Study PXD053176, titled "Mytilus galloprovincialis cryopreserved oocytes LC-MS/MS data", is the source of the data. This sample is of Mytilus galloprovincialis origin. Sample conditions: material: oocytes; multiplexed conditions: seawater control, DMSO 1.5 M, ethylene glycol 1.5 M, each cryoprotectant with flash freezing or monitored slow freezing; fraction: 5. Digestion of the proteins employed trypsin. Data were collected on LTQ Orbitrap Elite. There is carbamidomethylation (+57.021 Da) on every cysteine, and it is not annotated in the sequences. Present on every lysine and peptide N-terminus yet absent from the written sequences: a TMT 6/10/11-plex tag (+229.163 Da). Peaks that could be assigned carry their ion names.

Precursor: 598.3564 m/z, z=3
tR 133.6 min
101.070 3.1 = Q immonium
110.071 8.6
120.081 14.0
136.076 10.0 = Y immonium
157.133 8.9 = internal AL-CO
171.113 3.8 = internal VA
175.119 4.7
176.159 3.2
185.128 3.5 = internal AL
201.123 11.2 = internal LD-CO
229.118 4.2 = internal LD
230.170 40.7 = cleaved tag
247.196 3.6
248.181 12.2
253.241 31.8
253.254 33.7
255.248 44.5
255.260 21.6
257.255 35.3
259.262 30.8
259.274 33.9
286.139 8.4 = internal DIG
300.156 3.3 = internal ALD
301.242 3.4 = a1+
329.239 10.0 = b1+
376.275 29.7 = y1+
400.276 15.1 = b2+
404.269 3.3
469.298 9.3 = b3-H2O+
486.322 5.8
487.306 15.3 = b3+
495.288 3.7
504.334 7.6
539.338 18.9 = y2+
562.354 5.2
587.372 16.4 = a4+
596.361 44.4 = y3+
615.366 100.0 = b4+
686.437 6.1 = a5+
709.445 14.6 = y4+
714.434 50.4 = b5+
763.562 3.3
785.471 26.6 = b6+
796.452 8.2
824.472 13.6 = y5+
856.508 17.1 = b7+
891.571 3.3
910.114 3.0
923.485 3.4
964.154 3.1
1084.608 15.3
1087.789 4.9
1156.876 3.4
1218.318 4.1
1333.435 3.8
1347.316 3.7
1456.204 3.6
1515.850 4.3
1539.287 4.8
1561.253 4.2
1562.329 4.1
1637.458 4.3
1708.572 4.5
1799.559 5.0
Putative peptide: VASQVAALDIGYK
Conf.: secure
Monoisotopic mass: 1792.0500 Da; Cleavages seen: 12 of 12; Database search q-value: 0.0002; Protein match: NADH-ubiquinone oxidoreductase 75 kDa subunit, mitochondrial (MGAL_10B061494, A0A8B6H6W6); Residues: 613-625; Organism: Mytilus galloprovincialis; Observed mass: 1792.047 Da